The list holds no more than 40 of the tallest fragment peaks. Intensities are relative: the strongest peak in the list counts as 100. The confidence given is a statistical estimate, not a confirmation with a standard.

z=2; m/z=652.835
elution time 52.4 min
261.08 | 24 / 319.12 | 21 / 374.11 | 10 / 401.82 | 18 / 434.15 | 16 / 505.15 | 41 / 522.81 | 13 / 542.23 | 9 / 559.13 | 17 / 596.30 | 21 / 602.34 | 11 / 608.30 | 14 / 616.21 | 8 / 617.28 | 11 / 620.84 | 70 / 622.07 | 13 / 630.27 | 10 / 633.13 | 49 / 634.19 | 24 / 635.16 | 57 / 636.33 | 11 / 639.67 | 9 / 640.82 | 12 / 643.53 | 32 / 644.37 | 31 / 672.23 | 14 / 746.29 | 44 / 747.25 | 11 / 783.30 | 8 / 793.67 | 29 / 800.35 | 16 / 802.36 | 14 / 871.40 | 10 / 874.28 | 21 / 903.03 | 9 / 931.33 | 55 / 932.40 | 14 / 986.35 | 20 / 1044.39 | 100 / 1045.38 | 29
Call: LM[Oxidation]LGQLQADSGR
Est. probability: 99%
Modified residues: oxidation on M2; Chemical formula: C53H93N17O19S; Calculated mass: 1303.6554 Da; Matched intensity: 65%; Cleavages seen: 9 of 11; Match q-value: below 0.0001; Source protein: ATP-binding protein Uup (uup, P43672); Protein positions: 364-375; Organism: Escherichia coli; Observed mass: 1303.655 Da
Peak labels:
b2: 261.08
y3: 319.12
b3: 374.11
y4: 434.15
y5: 505.15
y10++: 522.81
b5-NH3: 542.23
b5: 559.13
y11++: 596.30
y6: 633.13
y6 M+1: 634.19
precursor-H2O++: 643.53
b6: 672.23
y7: 746.29
y7 M+1: 747.25
b7-NH3: 783.30
b7: 800.35
b8: 871.40
y8: 874.28
y9: 931.33
y9 M+1: 932.40
b9: 986.35
y10: 1044.39
y10 M+1: 1045.38

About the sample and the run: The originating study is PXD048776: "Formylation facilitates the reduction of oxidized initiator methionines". The sample derives from Escherichia coli. The sample: method: C18 nanoLC, Orbitrap Fusion Lumos, positive mode, DDA CID. Digested with trypsin. Acquired with CID fragmentation. MS2 resolution: low (0.5 m/z tolerance).